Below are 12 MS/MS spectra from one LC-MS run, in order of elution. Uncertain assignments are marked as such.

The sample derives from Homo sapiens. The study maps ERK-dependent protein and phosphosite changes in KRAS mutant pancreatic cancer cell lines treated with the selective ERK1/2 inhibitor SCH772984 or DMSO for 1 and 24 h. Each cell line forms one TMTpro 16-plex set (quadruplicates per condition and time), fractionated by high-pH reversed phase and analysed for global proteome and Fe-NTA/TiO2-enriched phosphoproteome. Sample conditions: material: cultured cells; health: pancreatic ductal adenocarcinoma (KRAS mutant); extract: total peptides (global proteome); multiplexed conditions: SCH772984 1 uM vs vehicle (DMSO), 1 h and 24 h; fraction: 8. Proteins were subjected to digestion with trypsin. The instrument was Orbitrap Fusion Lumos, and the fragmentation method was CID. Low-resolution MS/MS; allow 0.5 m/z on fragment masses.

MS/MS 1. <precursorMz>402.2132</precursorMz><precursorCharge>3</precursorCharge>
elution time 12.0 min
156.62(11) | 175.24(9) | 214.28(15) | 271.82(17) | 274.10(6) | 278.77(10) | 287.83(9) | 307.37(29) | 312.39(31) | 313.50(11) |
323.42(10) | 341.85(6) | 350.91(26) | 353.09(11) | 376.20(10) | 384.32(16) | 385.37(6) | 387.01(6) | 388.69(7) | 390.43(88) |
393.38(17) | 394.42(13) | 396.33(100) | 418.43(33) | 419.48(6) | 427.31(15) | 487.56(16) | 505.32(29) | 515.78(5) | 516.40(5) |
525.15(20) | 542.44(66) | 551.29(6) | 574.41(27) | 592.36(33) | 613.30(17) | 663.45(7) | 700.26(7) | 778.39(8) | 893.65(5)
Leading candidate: (+304.21)-LSSADDHR, 99%
Calculated monoisotopic mass: 1203.6169 Da
Mass error: +0.8 ppm
Share of listed intensity explained: 80%
Protein: Heat shock 70 kDa protein 13 (HSPA13, P48723)
Peak identities: 175.24 (y1), 312.39 (y2), 156.62 (y2^2), 427.31 (y3), 214.28 (y3^2), 542.44 (y4), 271.82 (y4^2), 613.30 (y5), 307.37 (y5^2), 700.26 (y6), 350.91 (y6^2), 418.43 (b1), 505.32 (b2), 592.36 (b3), 663.45 (b4), 778.39 (b5), 893.65 (b6), 515.78 (b7^2), 341.85 (y6-H2O^2), 487.56 (b2-H2O), 574.41 (b3-H2O), 323.42 (b4-H2O^2), 390.43 (a1), 396.33 (precursor-H2O^3), 419.48 (b1+i)

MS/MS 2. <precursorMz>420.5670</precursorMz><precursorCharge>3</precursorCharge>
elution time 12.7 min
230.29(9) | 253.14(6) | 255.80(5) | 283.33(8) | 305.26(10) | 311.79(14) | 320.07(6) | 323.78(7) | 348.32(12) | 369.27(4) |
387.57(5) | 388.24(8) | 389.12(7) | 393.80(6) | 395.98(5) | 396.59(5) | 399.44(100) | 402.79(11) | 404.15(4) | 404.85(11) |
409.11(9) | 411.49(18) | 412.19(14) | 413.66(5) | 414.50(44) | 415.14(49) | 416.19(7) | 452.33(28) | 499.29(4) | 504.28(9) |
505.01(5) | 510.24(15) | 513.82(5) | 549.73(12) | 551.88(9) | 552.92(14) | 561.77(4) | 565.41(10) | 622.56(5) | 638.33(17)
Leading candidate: (+304.21)-M(+15.99)LGQTRPH, 99%
Calculated monoisotopic mass: 1258.6777 Da
Mass error: +1.2 ppm
Share of listed intensity explained: 34%
Protein: Focal adhesion kinase 1 (PTK2, Q05397)
Peak identities: 253.14 (y2), 409.11 (y3), 510.24 (y4), 255.80 (y4^2), 638.33 (y5), 348.32 (y6^2), 404.85 (y7^2), 452.33 (b1), 565.41 (b2), 504.28 (b6^2), 552.92 (b7^2), 414.50 (precursor-H2O^3)

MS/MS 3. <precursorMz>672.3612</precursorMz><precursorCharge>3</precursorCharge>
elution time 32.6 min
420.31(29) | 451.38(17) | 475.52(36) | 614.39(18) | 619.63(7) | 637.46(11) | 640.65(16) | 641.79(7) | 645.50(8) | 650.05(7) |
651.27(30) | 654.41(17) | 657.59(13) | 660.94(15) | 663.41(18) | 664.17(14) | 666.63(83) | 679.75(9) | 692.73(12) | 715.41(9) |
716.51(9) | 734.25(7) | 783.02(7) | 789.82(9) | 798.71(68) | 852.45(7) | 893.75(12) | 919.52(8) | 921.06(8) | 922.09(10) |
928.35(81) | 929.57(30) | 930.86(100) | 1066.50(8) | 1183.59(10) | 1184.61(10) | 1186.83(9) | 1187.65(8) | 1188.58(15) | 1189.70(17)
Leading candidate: (+304.21)-DEREDITHTYK(+304.21), 99%
Calculated monoisotopic mass: 2014.0617 Da
Mass error: +0.1 ppm
Share of listed intensity explained: 39%
Protein: Protein-glutamine gamma-glutamyltransferase 2 (TGM2, P21980)
Peak identities: 451.38 (y1), 614.39 (y2), 715.41 (y3), 852.45 (y4), 1066.50 (y6), 734.25 (y9^2), 798.71 (y10^2), 420.31 (b1), 475.52 (b5^2), 651.27 (b8^2), 783.02 (b10^2), 666.63 (precursor-H2O^3)

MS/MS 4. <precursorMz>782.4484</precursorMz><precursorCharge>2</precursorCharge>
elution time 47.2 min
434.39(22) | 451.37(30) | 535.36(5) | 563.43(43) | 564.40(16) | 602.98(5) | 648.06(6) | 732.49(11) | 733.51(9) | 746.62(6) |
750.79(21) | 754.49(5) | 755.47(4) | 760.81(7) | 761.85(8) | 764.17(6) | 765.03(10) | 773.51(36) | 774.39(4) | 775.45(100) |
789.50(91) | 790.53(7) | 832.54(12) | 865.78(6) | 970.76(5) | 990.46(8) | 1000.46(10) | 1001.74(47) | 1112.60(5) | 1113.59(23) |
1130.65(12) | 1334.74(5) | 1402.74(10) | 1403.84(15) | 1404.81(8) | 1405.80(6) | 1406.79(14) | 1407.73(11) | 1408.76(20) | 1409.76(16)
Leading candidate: (+304.21)-EEPDGPALK(+304.21), 99%
Calculated monoisotopic mass: 1562.8801 Da
Mass error: +1.4 ppm
Share of listed intensity explained: 69%
Protein: Zinc finger MIZ domain-containing protein 2 (ZMIZ2, Q8NF64)
Peak identities: 451.37 (y1), 564.40 (y2), 732.49 (y4), 789.50 (y5), 1001.74 (y7), 1130.65 (y8), 563.43 (b2), 775.45 (b4), 832.54 (b5), 1000.46 (b7), 1113.59 (b8), 1112.60 (y8-H2O), 535.36 (a2), 434.39 (b1 or y1-NH3), 773.51 (precursor-H2O^2), 790.53 (y5+i)

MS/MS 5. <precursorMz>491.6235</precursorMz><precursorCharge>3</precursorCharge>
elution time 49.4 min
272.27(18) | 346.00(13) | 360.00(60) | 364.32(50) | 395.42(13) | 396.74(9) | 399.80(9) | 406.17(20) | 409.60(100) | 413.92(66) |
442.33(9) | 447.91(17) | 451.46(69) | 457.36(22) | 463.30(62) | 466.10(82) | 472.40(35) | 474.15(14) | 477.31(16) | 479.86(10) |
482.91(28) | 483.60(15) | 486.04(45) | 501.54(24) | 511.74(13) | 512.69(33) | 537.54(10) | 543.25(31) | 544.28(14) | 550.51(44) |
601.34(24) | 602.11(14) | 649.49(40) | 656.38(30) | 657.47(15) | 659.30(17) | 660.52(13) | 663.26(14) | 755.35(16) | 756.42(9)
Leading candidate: (+304.21)-HLYVLAAEPR, 99%
Calculated monoisotopic mass: 1471.8472 Da
Mass error: +1.0 ppm
Share of listed intensity explained: 45%
Protein: Anaphase-promoting complex subunit 1 (ANAPC1, Q9H1A4)
Peak identities: 472.40 (y4), 543.25 (y5), 656.38 (y6), 755.35 (y7), 442.33 (b1), 360.00 (b3^2), 409.60 (b4^2), 466.10 (b5^2), 501.54 (b6^2), 601.34 (b8^2), 272.27 (y2 or y5^2), 486.04 (precursor-H2O^3), 544.28 (y5+i), 657.47 (y6+i), 756.42 (y7+i)

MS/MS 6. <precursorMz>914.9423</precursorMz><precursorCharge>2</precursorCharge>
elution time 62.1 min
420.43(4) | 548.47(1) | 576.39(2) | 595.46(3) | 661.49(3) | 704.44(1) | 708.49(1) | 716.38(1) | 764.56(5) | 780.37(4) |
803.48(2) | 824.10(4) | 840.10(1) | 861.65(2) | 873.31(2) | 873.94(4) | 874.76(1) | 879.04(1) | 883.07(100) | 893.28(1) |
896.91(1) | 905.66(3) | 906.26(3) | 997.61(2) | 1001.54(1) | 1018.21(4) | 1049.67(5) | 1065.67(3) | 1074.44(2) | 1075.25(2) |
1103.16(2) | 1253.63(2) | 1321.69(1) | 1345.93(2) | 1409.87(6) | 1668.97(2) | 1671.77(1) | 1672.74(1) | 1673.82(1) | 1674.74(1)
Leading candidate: (+304.21)-DGVGAVM(+15.99)DSMELER, 55%; else (+304.21)-DGVGAVMDSM(+15.99)ELER, 30%
Localization is not certain.
Protein: Elongation factor G, mitochondrial (GFM1, Q96RP9)
Peak identities (best match): 764.56 (y6), 1253.63 (y11), 1409.87 (y13), 420.43 (b1), 1065.67 (b8), 906.26 (precursor-H2O^2)

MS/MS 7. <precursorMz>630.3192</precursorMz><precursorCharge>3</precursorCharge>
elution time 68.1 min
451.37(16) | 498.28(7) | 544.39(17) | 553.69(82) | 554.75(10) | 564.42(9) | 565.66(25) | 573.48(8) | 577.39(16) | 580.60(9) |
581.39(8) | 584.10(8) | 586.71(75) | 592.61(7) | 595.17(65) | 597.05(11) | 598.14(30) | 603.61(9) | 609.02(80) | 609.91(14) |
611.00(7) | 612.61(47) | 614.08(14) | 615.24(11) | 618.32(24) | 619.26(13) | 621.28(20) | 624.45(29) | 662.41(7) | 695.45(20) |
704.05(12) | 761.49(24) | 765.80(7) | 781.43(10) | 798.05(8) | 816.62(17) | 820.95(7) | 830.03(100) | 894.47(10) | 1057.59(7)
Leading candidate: (+304.21)-LM(+15.99)SELYHPDDHVL, 99%
Calculated monoisotopic mass: 1887.9361 Da
Mass error: -0.2 ppm
Share of listed intensity explained: 43%
Protein: Translation initiation factor eIF2B subunit beta (EIF2B2, P49770)
Peak identities: 695.45 (y6), 498.28 (y8^2), 781.43 (b4), 894.47 (b5), 1057.59 (b6), 704.05 (b9^2), 761.49 (b10^2), 830.03 (b11^2), 553.69 (b11^3), 586.71 (b12^3), 820.95 (b11-H2O^2), 598.14 (b7^2 or y5)

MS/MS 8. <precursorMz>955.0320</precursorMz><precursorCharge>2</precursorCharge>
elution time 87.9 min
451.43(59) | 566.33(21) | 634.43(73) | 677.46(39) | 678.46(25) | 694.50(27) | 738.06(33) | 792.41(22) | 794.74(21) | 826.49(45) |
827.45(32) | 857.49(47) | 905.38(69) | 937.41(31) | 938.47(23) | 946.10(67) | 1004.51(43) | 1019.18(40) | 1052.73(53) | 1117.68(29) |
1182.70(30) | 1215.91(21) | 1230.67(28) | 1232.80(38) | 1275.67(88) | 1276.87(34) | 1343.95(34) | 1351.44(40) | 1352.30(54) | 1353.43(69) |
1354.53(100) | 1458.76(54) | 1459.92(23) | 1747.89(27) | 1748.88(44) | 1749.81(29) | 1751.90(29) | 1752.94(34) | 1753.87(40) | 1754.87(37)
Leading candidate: (+304.21)-TLDSALFYQDK(+304.21), 99%
Calculated monoisotopic mass: 1908.0490 Da
Mass error: +0.2 ppm
Share of listed intensity explained: 39%
Protein: Ubiquitin carboxyl-terminal hydrolase 24 (USP24, Q9UPU5)
Peak identities: 451.43 (y1), 566.33 (y2), 694.50 (y3), 857.49 (y4), 1004.51 (y5), 1117.68 (y6), 1275.67 (y8), 634.43 (b3), 792.41 (b5), 1052.73 (b7), 1458.76 (b10), 946.10 (precursor-H2O^2), 1276.87 (y8+i), 1459.92 (b10+i)

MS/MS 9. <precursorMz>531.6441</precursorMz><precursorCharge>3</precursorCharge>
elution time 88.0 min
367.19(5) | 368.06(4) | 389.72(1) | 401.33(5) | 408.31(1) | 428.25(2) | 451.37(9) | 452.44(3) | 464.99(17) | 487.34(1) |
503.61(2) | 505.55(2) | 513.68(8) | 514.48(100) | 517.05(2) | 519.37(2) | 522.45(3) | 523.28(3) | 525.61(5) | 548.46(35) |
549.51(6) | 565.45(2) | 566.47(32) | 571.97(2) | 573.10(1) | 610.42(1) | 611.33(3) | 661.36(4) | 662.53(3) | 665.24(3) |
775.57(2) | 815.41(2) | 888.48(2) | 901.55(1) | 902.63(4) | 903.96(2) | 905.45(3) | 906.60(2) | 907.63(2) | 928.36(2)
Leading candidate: (+304.21)-YAFELVDK(+304.21), 99%
Calculated monoisotopic mass: 1591.9107 Da
Mass error: -0.1 ppm
Share of listed intensity explained: 59%
Protein: Zinc finger protein 148 (ZNF148, Q9UQR1)
Peak identities: 451.37 (y1), 566.47 (y2), 665.24 (y3), 815.41 (b4), 928.36 (b5), 464.99 (b5^2), 514.48 (b6^2), 571.97 (b7^2), 452.44 (y1+i)

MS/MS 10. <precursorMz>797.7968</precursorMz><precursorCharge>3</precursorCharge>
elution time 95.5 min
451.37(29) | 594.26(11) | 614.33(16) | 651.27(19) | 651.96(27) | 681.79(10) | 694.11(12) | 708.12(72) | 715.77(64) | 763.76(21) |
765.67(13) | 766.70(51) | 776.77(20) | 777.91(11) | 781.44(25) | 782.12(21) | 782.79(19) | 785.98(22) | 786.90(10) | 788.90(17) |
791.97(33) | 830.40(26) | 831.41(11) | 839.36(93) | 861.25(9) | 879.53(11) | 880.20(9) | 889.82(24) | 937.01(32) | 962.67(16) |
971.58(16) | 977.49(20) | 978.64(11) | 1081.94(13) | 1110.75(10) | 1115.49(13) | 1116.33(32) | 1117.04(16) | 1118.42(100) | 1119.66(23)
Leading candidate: (+304.21)-K(+304.21)YSSLNLFDTYK(+304.21), 99%
Calculated monoisotopic mass: 2390.3667 Da
Mass error: +0.8 ppm
Share of listed intensity explained: 37%
Protein: Protein PRRC2A (PRRC2A, P48634)
Peak identities: 451.37 (y1), 614.33 (y2), 830.40 (y4), 977.49 (y5), 651.27 (b6^2), 708.12 (b7^2), 781.44 (b8^2), 839.36 (b9^2), 889.82 (b10^2), 791.97 (precursor-H2O^3), 831.41 (y4+i), 978.64 (y5+i)

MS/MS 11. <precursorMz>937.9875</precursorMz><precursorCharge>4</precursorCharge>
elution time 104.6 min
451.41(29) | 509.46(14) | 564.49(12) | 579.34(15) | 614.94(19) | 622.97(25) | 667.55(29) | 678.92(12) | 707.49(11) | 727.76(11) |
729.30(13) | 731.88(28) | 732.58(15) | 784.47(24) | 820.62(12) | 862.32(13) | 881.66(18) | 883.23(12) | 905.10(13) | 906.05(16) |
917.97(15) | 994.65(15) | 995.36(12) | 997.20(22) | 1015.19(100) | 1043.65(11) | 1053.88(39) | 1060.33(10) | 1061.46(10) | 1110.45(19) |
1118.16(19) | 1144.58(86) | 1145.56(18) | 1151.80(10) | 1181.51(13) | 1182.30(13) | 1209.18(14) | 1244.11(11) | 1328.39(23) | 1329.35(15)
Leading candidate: (+304.21)-EEEGLANGSAAEPAMPNTYGVEPLPQEVLK(+304.21), 90%
Calculated monoisotopic mass: 3747.9163 Da
Mass error: +1.2 ppm
Share of listed intensity explained: 27%
Protein: DNA replication licensing factor MCM2 (MCM2, P49736)
Peak identities: 451.41 (y1), 564.49 (y2), 509.46 (y6^2), 678.92 (y9^2), 994.65 (y15^2), 1060.33 (y16^2), 1144.58 (y18^2), 1244.11 (y20^2), 862.32 (b5), 881.66 (b15^2)

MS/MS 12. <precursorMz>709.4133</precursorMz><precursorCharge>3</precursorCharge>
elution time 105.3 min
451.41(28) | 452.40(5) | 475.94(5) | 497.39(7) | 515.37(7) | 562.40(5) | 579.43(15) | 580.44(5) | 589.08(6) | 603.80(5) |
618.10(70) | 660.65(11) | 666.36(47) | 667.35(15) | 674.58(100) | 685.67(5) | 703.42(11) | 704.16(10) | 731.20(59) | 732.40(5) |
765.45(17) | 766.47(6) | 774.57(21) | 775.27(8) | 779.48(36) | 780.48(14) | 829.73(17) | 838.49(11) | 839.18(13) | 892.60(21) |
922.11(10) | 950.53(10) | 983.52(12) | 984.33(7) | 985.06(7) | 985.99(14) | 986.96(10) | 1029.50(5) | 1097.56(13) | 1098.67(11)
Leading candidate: (+304.21)-DQFALAFHLISQK(+304.21), 99%
Calculated monoisotopic mass: 2125.2181 Da
Mass error: -0.0 ppm
Share of listed intensity explained: 77%
Protein: Epidermal growth factor receptor substrate 15 (EPS15, P42566)
Peak identities: 451.41 (y1), 579.43 (y2), 666.36 (y3), 779.48 (y4), 892.60 (y5), 1029.50 (y6), 515.37 (y6^2), 589.08 (y7^2), 950.53 (b6), 475.94 (b6^2), 1097.56 (b7), 618.10 (b8^2), 674.58 (b9^2), 731.20 (b10^2), 774.57 (b11^2), 838.49 (b12^2), 562.40 (y2-NH3), 765.45 (b11-H2O^2), 703.42 (precursor-H2O^3), 452.40 (y1+i), 580.44 (y2+i), 780.48 (y4+i), 1098.67 (b7+i)